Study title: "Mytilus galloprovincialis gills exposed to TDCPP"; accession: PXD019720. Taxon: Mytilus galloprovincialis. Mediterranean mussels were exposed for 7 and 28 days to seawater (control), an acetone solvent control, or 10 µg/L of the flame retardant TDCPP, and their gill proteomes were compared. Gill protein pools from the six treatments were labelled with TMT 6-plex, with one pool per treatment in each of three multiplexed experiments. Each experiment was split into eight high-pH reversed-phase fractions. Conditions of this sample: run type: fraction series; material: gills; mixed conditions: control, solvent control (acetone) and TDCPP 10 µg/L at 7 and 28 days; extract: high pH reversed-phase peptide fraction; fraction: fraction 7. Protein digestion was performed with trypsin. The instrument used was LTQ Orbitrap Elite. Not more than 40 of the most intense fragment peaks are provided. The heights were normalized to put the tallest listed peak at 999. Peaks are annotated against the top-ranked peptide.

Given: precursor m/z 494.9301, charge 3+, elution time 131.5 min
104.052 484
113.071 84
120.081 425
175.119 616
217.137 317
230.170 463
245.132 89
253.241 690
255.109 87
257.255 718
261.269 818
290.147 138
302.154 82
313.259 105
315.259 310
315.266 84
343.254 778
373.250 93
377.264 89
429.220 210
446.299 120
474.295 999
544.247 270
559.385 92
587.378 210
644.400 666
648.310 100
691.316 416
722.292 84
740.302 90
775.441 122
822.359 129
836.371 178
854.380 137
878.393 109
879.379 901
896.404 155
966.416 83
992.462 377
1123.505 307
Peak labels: 104.052: imm M; 120.081: imm F; 175.119: y_1; 217.137: internal MI-CO; 230.170: whole tag; 245.132: internal MI; 290.147: y_2; 302.154: internal MIG; 315.259: a_1; 343.254: b_1; 429.220: y_3-NH3; 446.299: a_2; 474.295: b_2; 544.247: y_4-NH3; 559.385: a_3; 587.378: b_3; 644.400: b_4; 691.316: y_5-NH3; 775.441: b_5; 822.359: y_6-NH3; 878.393: y_7-H2O; 879.379: y_7-NH3; 896.404: y_7; 992.462: y_8-NH3; 1123.505: y_9-NH3
Best hit: [TMT6plex]-LMIGMFDRDR
ID confidence: high, 99%
Other possibilities: none
Molecular formula: C61[13C]4H108N17[15N]O17S2; Precursor error: -0.1 ppm; Cleavages seen: 7 of 9; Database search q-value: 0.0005; Neutral mass: 1481.768 Da